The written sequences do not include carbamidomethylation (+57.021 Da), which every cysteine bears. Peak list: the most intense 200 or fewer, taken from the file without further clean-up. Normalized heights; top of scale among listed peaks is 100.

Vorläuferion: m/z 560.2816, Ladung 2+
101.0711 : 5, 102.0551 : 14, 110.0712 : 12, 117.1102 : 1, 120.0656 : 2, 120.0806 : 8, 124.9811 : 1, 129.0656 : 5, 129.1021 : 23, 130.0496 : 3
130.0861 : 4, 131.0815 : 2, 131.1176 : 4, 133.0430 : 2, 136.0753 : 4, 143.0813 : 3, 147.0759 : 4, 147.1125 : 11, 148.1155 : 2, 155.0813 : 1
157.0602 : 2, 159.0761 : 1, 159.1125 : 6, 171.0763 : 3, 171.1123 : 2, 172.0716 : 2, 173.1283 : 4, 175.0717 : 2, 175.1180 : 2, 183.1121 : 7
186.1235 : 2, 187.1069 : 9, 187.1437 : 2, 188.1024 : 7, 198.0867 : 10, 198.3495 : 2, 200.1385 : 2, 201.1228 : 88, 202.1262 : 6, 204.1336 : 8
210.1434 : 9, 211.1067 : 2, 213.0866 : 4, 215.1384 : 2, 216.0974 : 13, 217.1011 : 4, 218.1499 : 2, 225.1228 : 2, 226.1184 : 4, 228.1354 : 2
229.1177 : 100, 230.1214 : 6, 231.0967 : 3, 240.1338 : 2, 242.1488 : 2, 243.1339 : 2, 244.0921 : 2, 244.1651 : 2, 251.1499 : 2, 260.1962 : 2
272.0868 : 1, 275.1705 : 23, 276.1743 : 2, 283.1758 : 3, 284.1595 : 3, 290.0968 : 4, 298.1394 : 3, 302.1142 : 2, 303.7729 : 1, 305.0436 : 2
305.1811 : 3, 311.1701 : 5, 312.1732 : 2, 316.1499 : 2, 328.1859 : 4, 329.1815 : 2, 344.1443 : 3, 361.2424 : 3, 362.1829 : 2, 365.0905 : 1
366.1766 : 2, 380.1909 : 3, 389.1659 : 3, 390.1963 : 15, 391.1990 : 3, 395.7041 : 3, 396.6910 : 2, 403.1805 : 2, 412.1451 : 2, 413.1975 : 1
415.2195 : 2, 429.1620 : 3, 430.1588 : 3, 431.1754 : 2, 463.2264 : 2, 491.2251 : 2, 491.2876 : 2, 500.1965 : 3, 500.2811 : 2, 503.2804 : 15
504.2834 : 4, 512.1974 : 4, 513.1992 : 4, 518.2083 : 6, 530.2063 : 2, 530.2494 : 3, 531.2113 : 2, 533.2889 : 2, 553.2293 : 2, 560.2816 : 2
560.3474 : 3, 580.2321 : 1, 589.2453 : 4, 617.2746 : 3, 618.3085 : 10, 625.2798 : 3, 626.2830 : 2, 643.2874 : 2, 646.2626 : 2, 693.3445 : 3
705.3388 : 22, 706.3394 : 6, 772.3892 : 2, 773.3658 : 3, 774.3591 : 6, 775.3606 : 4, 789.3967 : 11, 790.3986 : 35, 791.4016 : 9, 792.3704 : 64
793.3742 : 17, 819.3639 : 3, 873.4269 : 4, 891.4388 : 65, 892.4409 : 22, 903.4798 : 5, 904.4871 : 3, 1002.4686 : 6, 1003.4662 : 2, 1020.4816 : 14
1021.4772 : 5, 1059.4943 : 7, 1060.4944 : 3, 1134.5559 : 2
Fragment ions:
  101.0711 int(AG-CO)
  102.0551 E immonium
  129.0656 int(AG)
  129.1021 y1-H2O
  130.0861 y1-NH3
  147.0759 int(SS-CO)
  147.1125 y1
  148.1155 y1 isotope
  157.0602 int(SS-H2O)
  175.0717 int(SS)
  186.1235 y2-H2O
  187.1069 y2-NH3
  201.1228 a2
  202.1262 a2 isotope
  204.1336 y2
  211.1067 b2-H2O
  229.1177 b2
  230.1214 b2 isotope
  244.0921 int(DAG)
  272.0868 int(SSD-H2O)
  275.1705 y3
  276.1743 y3 isotope
  290.0968 int(SSD)
  298.1394 int(EVS-H2O)
  316.1499 int(EVS)
  328.1859 b3
  344.1443 int(DLD)
  389.1659 int(VSSD)
  390.1963 y4
  391.1990 y4 isotope
  396.6910 y8++
  403.1805 int(EVSS)
  415.2195 b4
  431.1754 int(SDLD)
  503.2804 y5
  504.2834 y5 isotope
  560.2816 prec++
  617.2746 b6
  618.3085 y6
  705.3388 y7
  706.3394 y7 isotope
  774.3591 y8-H2O
  775.3606 y8-H2O isotope
  792.3704 y8
  793.3742 y8 isotope
  873.4269 y9-H2O
  891.4388 y9
  892.4409 y9 isotope
  1002.4686 y10-H2O
  1003.4662 y10-H2O isotope
  1020.4816 y10
  1021.4772 y10 isotope
Proposed peptide: VEVSSDLDAGK
Confidence: 99%
Formula: C46H78N12O20 | Precursor error: +2.8 ppm | Cleavages seen: 10 of 10 | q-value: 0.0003 | Source protein: Filamin-A-like (LOC116305872, A0A6P8IWE9)

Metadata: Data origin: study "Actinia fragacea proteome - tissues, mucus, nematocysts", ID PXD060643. The sample was taken from Actinia fragacea. Recorded for this sample: extract: SDT buffer protein extract, trypsin digest. The protein sample was treated with trypsin for digestion. Instrument used: Q Exactive HF.